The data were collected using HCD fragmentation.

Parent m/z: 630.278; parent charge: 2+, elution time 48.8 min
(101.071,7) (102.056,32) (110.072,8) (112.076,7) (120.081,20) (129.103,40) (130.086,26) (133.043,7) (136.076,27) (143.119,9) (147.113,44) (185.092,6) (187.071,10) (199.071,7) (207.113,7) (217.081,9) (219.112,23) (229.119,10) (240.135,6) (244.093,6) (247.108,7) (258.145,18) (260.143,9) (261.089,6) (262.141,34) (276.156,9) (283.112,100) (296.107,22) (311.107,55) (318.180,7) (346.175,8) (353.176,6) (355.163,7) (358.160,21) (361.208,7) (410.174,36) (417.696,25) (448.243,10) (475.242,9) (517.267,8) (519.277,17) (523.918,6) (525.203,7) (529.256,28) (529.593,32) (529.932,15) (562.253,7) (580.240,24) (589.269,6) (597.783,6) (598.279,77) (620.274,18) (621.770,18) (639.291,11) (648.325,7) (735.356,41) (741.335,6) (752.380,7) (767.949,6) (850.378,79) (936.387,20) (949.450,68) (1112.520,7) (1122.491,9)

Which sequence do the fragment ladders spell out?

The precursor sits at m/z 630.278 with charge 2+, so the neutral mass is 1258.541 Da.

Here is the y series, read from the C-terminus and starting from water plus a proton (19.018):
y1 147.113: +128.095 = K
y2 262.141: +115.028 = D
y3 361.208: +99.067 = V
y4 448.243: +87.035 = S
y5 519.277: +71.034 = A
y6 648.325: +129.048 = E
y7 735.356: +87.031 = S
y8 850.378: +115.022 = D
y9 949.450: +99.072 = V
y10 1112.520: +163.070 = Y
Delta (MH+ - last y): 147.03 = M(+15.99)

b series, N-terminal end first, starting from the mass of a proton (1.007):
b2 311.107: +310.100 = a gap that could be M(+15.99) + Y
b3 410.174: +99.067 = V
b4 525.203: +115.029 = D

M(ox)YVDSEASVDK, calculated mass 1258.539 Da, is the peptide that was matched.

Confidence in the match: very strong
Peak annotations:
immonium E: 102.056
y_1-H2O: 129.103
y_1-NH3: 130.086
immonium Y: 136.076
y_1: 147.113
SE-H2O internal: 199.071
SE internal: 217.081
ASV-H2O internal: 240.135
b_2-CH4SO: 247.108
ASV internal: 258.145
y_5++: 260.143
y_2: 262.141
a_2: 283.112
b_2: 311.107
b_3-CH4SO: 346.175
y_3: 361.208
b_3: 410.174
y_4: 448.243
y_5: 519.277
b_4: 525.203
precursor-CH4SO++: 598.279
precursor-NH3++: 621.770
y_6: 648.325
y_7: 735.356
y_8: 850.378
y_9: 949.450
y_10: 1112.520